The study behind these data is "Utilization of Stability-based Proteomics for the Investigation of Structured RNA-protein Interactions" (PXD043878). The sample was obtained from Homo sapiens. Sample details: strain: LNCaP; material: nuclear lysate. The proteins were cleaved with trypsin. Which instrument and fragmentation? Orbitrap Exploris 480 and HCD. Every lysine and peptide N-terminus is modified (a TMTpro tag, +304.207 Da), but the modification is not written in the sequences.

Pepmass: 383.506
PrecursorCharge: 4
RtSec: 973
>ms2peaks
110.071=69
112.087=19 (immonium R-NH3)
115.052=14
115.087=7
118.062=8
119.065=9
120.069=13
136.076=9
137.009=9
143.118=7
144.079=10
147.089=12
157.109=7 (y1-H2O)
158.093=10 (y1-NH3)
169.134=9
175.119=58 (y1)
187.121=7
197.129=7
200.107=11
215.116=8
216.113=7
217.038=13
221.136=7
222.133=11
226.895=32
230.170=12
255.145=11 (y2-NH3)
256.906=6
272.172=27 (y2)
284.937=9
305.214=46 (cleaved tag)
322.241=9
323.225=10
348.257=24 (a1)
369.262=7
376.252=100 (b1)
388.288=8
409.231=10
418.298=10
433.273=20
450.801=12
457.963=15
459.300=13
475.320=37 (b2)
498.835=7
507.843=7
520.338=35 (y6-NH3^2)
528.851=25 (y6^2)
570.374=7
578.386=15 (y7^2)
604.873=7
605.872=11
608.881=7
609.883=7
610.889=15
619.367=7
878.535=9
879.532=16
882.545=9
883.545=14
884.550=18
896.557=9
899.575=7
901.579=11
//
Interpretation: AVPVKRPR (confidence 0.95)
Matched intensity: 41% | Protein: RNA-binding protein Raly (RALY, Q9UKM9) | Location: 142-149 | Measured neutral mass: 1529.995 Da | Order not shown by the fragments: P3-R6